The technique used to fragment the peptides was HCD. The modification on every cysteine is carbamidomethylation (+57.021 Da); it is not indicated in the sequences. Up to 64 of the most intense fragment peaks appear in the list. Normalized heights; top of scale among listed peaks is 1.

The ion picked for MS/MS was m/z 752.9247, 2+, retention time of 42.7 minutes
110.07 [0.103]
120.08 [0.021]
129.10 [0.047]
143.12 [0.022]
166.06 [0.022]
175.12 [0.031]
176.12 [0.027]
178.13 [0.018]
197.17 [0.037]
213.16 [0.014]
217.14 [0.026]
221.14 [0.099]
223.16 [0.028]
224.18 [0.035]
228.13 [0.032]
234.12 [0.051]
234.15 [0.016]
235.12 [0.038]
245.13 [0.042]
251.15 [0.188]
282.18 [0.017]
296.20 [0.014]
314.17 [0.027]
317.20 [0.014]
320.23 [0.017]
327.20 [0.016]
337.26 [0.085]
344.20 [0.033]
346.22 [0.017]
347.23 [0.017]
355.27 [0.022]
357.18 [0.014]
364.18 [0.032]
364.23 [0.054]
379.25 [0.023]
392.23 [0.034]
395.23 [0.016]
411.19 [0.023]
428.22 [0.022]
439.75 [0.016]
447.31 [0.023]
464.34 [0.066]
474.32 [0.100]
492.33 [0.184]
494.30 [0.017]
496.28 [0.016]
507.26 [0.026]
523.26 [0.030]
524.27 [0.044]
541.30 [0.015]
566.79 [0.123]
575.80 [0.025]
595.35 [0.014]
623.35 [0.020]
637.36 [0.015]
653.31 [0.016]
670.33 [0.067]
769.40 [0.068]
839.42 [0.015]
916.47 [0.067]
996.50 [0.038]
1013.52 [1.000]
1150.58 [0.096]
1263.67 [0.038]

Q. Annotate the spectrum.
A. {"y1": 175.12, "y4": 523.26, "y5": 670.33, "y6": 769.40, "y7": 916.47, "y8": 1013.52, "y8^2+": 507.26, "y9": 1150.58, "y9^2+": 575.80, "y10": 1263.67, "b3": 355.27, "b4": 492.33, "y5-NH3": 653.31, "y8-NH3": 996.50, "b2-H2O": 224.18, "b3-H2O": 337.26, "b4-H2O": 474.32, "a4": 464.34, "internal-PF-CO": 217.14, "internal-LH-CO": 223.16, "internal-HP": 235.12, "internal-PF": 245.13, "internal-LH": 251.15, "internal-PFV": 344.20, "internal-LLH": 364.23, "imm. H": 110.07, "imm. F": 120.08}

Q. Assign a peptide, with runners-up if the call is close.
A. KLLHPFVFGQYR (confidence 0.99)

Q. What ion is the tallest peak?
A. Peak m/z 1013.52 -> y8: the last 8 residues (PFVFGQYR), charge 1+.

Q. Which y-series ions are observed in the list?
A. y1, y4, y5, y6, y7, y8, y9 and y10.

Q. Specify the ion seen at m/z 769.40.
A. The ion y6 accounts for m/z 769.40: the last 6 residues (VFGQYR), charge 1+.